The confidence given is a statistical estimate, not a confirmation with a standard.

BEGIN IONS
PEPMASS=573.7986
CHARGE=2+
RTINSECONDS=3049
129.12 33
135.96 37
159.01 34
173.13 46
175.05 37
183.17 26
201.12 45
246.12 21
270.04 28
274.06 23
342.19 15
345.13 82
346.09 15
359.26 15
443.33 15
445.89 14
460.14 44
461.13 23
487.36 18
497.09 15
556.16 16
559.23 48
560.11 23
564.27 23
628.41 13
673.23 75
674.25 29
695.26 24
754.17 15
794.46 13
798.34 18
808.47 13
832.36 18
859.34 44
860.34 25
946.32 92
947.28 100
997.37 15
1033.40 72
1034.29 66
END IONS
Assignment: ISSWNVDGIR (99%)
PTMs: none
Molecular formula: C50H79N15O16
Calculated mass: 1145.5829 Da
Precursor error: -0.2 ppm
Cleavages seen: 8 of 9
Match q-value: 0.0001
Neutral mass: 1145.583 Da
Order not shown by the fragments: G8-I9
Annotated peaks:
| m/z | ion |
|---|---|
| 159.01 | W immonium |
| 173.13 | a2+ |
| 175.05 | y1+ |
| 183.17 | b2-H2O+ |
| 201.12 | b2+ |
| 270.04 | b3-H2O+ |
| 345.13 | y3+ |
| 460.14 | y4+ |
| 559.23 | y5+ |
| 560.11 | y5+ 13C |
| 673.23 | y6+ |
| 674.25 | y6+ 13C |
| 859.34 | y7+ |
| 860.34 | y7+ 13C |
| 946.32 | y8+ |
| 1033.40 | y9+ |

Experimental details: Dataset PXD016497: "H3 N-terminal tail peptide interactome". organism=Xenopus laevis. Recorded for this sample: material: egg extract; extract: biotinylated H3.3 N-terminal tail peptide pull-down, streptavidin beads. The proteins had been digested by trypsin. Spectra from Orbitrap Fusion, fragmentation method HCD. The fragment scans are low resolution (about ±0.5 m/z).